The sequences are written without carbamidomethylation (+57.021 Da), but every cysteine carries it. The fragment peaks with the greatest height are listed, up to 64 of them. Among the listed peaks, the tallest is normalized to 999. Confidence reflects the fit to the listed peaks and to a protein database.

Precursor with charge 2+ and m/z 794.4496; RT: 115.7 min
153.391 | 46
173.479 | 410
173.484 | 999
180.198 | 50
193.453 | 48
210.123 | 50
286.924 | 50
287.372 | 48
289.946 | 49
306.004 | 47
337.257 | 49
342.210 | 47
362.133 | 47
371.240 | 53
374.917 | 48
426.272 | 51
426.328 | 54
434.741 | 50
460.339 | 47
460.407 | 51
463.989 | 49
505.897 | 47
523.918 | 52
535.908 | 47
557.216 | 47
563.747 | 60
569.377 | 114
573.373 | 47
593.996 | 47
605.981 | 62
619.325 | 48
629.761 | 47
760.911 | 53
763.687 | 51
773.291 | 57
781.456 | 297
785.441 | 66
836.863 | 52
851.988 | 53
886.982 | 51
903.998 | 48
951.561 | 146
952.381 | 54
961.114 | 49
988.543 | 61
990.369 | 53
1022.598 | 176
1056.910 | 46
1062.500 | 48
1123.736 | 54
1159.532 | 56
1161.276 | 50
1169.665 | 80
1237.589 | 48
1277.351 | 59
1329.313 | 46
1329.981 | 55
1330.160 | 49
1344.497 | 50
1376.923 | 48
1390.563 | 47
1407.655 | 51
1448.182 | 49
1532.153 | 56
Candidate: IASFFAGIPDVVPVR (90%)
Chemical formula: C76H118N18O19 | Theoretical neutral mass: 1586.8821 Da | Precursor mass error: +1.6 ppm | Explained intensity: 19% | Bonds covered: 6 of 14 | From protein: acetyl-CoA C-acyltransferase (CHLRE_17g723650v5, A8J6J6) | Protein's organism: Chlamydomonas reinhardtii | Precursor neutral mass: 1586.885 Da
Fragment ions: y3+ 371.240, y5+ 569.377, b6-H2O+ 619.325, y7+ 781.456, parent-H2O++ 785.441, y9+ 951.561, y10+ 1022.598, y11+ 1169.665

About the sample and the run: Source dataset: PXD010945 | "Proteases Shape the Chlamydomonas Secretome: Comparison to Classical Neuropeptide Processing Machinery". Sample source (organism): Chlamydomonas reinhardtii. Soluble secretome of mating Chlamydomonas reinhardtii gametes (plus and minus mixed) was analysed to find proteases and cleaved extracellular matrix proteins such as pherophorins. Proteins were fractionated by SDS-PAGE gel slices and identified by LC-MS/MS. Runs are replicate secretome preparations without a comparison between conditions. Experimental condition: material: soluble secretome of mating gametes; extract: SDS-PAGE gel slice, tryptic digest. Protein digestion was performed with trypsin. The instrument in this experiment was Orbitrap Fusion; ions were fragmented by HCD.